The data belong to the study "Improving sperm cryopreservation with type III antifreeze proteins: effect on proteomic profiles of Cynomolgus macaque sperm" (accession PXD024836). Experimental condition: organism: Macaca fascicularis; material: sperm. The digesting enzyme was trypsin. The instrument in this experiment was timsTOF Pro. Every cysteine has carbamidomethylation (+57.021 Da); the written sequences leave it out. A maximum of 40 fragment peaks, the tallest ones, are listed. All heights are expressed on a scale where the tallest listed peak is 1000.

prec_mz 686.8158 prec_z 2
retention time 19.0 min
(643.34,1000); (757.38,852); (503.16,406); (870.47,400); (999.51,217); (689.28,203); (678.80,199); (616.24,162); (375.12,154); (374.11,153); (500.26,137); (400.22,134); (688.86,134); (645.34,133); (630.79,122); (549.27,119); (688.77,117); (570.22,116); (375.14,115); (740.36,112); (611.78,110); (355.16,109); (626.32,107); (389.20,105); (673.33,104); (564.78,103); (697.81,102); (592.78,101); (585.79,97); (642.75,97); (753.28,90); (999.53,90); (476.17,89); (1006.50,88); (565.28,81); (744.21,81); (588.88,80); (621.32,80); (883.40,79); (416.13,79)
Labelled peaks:
mz,ion
643.34,y5
757.38,y6
870.47,y7
999.51,y8
500.26,y8(2+)
564.78,y9(2+)
374.11,b3
503.16,b4
616.24,b5
400.22,y3-NH3
626.32,y5-NH3
740.36,y6-NH3
Plausible peptides:
1. DEEELNPENKR | 99%
Elemental formula: C55H89N17O24 | Monoisotopic mass: 1371.6266 Da | Backbone bonds with an ion: 5 of 10 | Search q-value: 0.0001 | Peptide ends: one end was not made by the enzyme | Stretches of unproven order: D1-E2, P7-R11